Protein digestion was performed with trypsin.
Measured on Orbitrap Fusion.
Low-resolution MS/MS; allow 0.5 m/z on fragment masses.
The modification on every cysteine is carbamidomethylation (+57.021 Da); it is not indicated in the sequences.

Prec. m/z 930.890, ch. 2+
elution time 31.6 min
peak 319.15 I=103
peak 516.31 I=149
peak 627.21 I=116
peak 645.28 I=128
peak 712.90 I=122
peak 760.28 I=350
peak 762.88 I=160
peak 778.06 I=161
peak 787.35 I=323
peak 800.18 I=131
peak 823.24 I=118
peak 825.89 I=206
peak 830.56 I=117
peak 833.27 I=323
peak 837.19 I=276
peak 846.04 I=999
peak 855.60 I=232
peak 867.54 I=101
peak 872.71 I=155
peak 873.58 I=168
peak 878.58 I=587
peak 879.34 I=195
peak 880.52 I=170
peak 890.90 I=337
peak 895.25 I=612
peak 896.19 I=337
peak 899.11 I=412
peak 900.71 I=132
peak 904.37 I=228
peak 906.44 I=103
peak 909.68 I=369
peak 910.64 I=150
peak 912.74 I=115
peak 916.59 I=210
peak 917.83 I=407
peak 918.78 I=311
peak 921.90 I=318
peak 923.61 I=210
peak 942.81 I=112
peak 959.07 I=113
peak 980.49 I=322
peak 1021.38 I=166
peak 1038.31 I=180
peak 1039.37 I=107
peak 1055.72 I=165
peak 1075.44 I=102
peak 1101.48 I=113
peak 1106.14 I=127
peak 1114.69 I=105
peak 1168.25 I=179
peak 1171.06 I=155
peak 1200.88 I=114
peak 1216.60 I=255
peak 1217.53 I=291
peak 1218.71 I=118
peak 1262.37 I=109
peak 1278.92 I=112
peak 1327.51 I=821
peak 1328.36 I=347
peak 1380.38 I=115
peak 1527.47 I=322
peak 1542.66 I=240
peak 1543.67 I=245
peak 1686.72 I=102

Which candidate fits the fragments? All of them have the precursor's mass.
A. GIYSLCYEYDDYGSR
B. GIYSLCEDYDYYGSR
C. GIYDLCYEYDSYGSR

GIYSLCEDYDYYGSR, choice B. Matched b and y ions per candidate: 6 for A, 13 for B and 5 for C.

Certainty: 99%
Explained peaks:
y3	319.15
b5-H2O	516.31
y5	645.28
y6	760.28
b7	823.24
y13++	846.04
y7-NH3	906.44
precursor-H2O++	921.90
y7	923.61
y8-NH3	1021.38
y8	1038.31
y8 iso1	1039.37
b9	1101.48
b10	1216.60
y10	1327.51
y10 iso1	1328.36
y12	1527.47
b12	1542.66
b12 iso1	1543.67
b14	1686.72